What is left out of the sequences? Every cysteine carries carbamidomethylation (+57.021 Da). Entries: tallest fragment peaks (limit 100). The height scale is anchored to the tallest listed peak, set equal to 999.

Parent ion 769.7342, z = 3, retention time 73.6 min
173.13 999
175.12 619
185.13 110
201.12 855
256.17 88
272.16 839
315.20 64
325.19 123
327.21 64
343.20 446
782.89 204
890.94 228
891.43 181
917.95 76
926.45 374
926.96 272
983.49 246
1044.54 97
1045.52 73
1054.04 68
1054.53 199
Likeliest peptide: SLAALATDEAGFVPGPHRVQDR
Certainty: 90%
Precursor error: +1.7 ppm
Matched intensity: 85%
Bond coverage: 7 of 21
Peak labels: a2 173.13; y1 175.12; internal LA 185.13; b2 201.12; internal LAA 256.17; b3 272.16; a4 315.20; b4-H2O 325.19; b4 343.20; y14++ 782.89; y16++ 890.94; y17-NH3++ 917.95; y17++ 926.45; y9-NH3 1044.54; y20-NH3++ 1045.52; y20++ 1054.04

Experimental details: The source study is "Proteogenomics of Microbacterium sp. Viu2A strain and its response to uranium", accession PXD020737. The biological material was derived from Microbacterium sp. Sample conditions: strain: Viu2A. Protease used: trypsin. Recorded on Q Exactive HF.